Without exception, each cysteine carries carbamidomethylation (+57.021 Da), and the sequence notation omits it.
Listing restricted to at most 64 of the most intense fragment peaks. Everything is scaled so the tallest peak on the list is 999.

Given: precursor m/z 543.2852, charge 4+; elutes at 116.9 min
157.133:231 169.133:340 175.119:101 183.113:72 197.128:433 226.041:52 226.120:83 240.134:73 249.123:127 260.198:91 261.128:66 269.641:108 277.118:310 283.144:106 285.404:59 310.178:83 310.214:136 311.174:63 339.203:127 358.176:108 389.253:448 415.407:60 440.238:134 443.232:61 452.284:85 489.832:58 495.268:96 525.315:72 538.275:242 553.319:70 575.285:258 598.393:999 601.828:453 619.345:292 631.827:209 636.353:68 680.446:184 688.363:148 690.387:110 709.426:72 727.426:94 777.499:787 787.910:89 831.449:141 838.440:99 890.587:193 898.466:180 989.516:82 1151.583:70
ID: ALFYTAQIICGLEHLHQR (99%)
Chemical formula: C98H152N28O26S
Calculated mass: 2169.1153 Da
Matched intensity: 19%
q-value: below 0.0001
Protein: Rhodopsin kinase GRK1 (GRK1, Q15835)
Location: 294-311
Measured neutral mass: 2169.112 Da
Order taken from the database: A1-Y4, A6-Q7, G11-E13, H16-Q17
Explained peaks: 157.133 = a2 | 175.119 = y1 | 440.238 = y3 | 495.268 = b4 | 553.319 = y4 | 575.285 = y9++ | 631.827 = y10++ | 688.363 = y11++ | 690.387 = y5 | 787.910 = y13++ | 838.440 = y14++ | 989.516 = y8

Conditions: Sample from Homo sapiens. Sample conditions: material: retinal pigment epithelium, organelle-enriched fraction; clinical group: early AMD (Minnesota Grading System stage 2). Cleaved with trypsin. The instrument was Orbitrap Fusion Lumos.